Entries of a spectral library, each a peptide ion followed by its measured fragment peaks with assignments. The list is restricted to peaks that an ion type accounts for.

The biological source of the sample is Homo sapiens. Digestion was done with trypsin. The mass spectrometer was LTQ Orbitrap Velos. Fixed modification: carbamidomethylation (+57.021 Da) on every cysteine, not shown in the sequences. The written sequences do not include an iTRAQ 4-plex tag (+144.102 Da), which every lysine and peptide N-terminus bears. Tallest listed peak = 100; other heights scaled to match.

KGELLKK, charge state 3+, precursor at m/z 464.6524
291.216 Th / 100.0 <y1>;
395.296 Th / 57.9 <y4++>;
603.373 Th / 46.2 <b3>;
563.415 Th / 43.6 <y2>;
302.190 Th / 40.4 <b3++>;
488.328 Th / 36.1 <y6++>;
551.374 Th / 32.4 <b6++>;
145.108 Th / 27.8 <intact tag>;
338.753 Th / 25.5 <y3++>;
676.499 Th / 22.4 <y3>;
716.458 Th / 19.3 <b4>;
358.733 Th / 18.0 <b4++>;
458.652 Th / 17.3 <parent-H2O+++>;
282.211 Th / 15.7 <y2++>;
975.649 Th / 13.1 <y6>
Confidence in the match: 0.98

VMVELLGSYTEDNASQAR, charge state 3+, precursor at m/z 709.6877
603.331 Th / 100.0 <b4>;
716.415 Th / 91.1 <b5>;
136.076 Th / 76.5 <Imm-Y>;
761.348 Th / 32.5 <y7>;
646.327 Th / 31.1 <y6>;
474.288 Th / 27.0 <b3>;
461.247 Th / 24.4 <y4>;
145.108 Th / 23.7 <intact tag>;
175.119 Th / 21.6 <y1>;
890.393 Th / 20.8 <y8>;
532.285 Th / 15.9 <y5>;
829.501 Th / 12.9 <b6>;
246.156 Th / 12.7 <y2>;
991.441 Th / 9.3 <y9>;
244.178 Th / 7.5 <b1>;
886.520 Th / 7.3 <b7>;
698.402 Th / 5.7 <b5-H2O>
Confidence in the match: 0.99

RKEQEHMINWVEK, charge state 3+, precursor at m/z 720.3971
548.815 Th / 100.0 <b6++>;
614.337 Th / 59.2 <b7++>;
291.219 Th / 43.1 <y1>;
727.901 Th / 42.3 <b9++>;
420.263 Th / 37.4 <y2>;
519.333 Th / 34.2 <y3>;
819.459 Th / 31.6 <y5>;
714.732 Th / 29.3 <parent-NH3+++>;
480.286 Th / 25.8 <b5++>;
705.415 Th / 23.6 <y4>;
670.880 Th / 20.2 <b8++>;
932.545 Th / 16.5 <y6>;
402.252 Th / 15.5 <y2-H2O>;
540.303 Th / 13.5 <b6-NH3++>;
820.943 Th / 10.8 <b10++>;
714.400 Th / 9.3 <parent-H2O+++>;
110.072 Th / 9.3 <Imm-H>;
959.565 Th / 8.2 <b5>;
605.824 Th / 6.9 <b7-NH3++>;
1063.585 Th / 6.8 <y7>;
102.056 Th / 6.2 <Imm-E>;
802.433 Th / 6.2 <y5-NH3>
Confidence in the match: 0.99

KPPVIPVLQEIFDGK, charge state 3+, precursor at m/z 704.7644
348.237 Th / 100.0 <y2>;
823.565 Th / 89.7 <b5>;
610.332 Th / 72.5 <y4>;
412.286 Th / 66.9 <b5++>;
291.215 Th / 54.5 <y1>;
197.129 Th / 46.0 <PV internal>;
710.482 Th / 43.2 <b4>;
417.307 Th / 43.0 <b1>;
510.346 Th / 41.2 <b7++>;
355.744 Th / 36.4 <b4++>;
169.134 Th / 34.4 <PV-CO internal>;
463.265 Th / 34.0 <y3>;
120.081 Th / 34.0 <Imm-F>;
460.814 Th / 33.3 <b6++>;
723.422 Th / 31.3 <y5>;
852.459 Th / 30.1 <y6>;
310.214 Th / 20.1 <PVI internal>;
145.109 Th / 18.8 <intact tag>;
242.150 Th / 18.0 <LQ internal>;
438.274 Th / 14.7 <PVLQ internal>;
258.108 Th / 14.0 <QE internal>;
963.494 Th / 11.8 <y7-NH3>;
371.190 Th / 10.1 <LQE internal>;
566.889 Th / 10.1 <b8++>
Confidence in the match: 0.99

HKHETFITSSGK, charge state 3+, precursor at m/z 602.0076
623.348 Th / 100.0 <y5>;
522.300 Th / 59.2 <y4>;
534.795 Th / 55.1 <b6++>;
452.255 Th / 52.9 <b5-H2O++>;
410.737 Th / 37.1 <b4++>;
435.268 Th / 36.1 <y3>;
461.261 Th / 32.5 <b5++>;
525.789 Th / 26.5 <b6-H2O++>;
736.433 Th / 26.4 <y6>;
348.236 Th / 25.9 <y2>;
591.337 Th / 17.0 <b7++>;
291.215 Th / 16.7 <y1>;
632.856 Th / 16.4 <b8-H2O++>;
346.215 Th / 15.6 <b3++>;
145.108 Th / 10.1 <intact tag>;
883.502 Th / 10.0 <y7>;
596.004 Th / 10.0 <parent-H2O+++>;
761.927 Th / 9.6 <y11++>;
410.266 Th / 8.5 <KH internal>;
110.071 Th / 7.4 <Imm-H>;
605.337 Th / 6.8 <y5-H2O>;
984.546 Th / 6.6 <y8>;
676.366 Th / 5.8 <b9-H2O++>;
554.367 Th / 5.4 <b2>;
691.424 Th / 5.2 <b3>
Confidence in the match: 0.99

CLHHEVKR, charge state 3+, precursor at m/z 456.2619
175.118 Th / 100.0 <y1>;
110.071 Th / 97.6 <Imm-H>;
145.107 Th / 82.2 <intact tag>;
406.745 Th / 67.5 <y5++>;
675.425 Th / 50.7 <y4>;
475.275 Th / 45.1 <y6++>;
812.481 Th / 34.1 <y5>;
555.281 Th / 29.8 <b3>;
527.285 Th / 26.8 <a3>;
305.138 Th / 24.0 <b1>;
418.219 Th / 23.4 <b2>
Confidence in the match: 0.90